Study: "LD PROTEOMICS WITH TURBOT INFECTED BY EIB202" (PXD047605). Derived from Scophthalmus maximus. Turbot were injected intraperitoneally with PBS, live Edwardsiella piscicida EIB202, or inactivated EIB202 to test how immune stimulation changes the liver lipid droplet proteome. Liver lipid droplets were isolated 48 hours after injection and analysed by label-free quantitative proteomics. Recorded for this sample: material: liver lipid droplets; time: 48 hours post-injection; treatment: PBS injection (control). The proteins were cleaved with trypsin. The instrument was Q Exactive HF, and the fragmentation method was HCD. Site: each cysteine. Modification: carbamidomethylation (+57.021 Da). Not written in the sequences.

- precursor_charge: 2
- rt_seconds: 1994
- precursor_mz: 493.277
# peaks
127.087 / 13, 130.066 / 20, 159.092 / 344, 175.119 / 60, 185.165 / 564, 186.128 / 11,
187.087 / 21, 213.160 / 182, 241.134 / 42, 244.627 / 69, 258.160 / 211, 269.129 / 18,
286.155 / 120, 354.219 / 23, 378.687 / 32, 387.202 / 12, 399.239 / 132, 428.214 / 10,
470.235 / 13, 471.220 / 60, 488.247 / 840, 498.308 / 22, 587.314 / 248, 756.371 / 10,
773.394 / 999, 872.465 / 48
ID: LVWVPSER (secure, 99%)
Chemical formula: C46H72N12O12
Monoisotopic mass: 984.5393 Da
Measured neutral mass: 984.539 Da
Order not shown by the fragments: P5-E7
Peaks accounted for: 159.092 (imm W) | 175.119 (y1) | 185.165 (a2) | 213.160 (b2) | 244.627 (y4++) | 258.160 (internal VW-CO) | 286.155 (internal VW) | 378.687 (y6-NH3++) | 387.202 (y6++) | 399.239 (b3) | 470.235 (y4-H2O) | 471.220 (y4-NH3) | 488.247 (y4) | 498.308 (b4) | 587.314 (y5) | 756.371 (y6-NH3) | 773.394 (y6) | 872.465 (y7)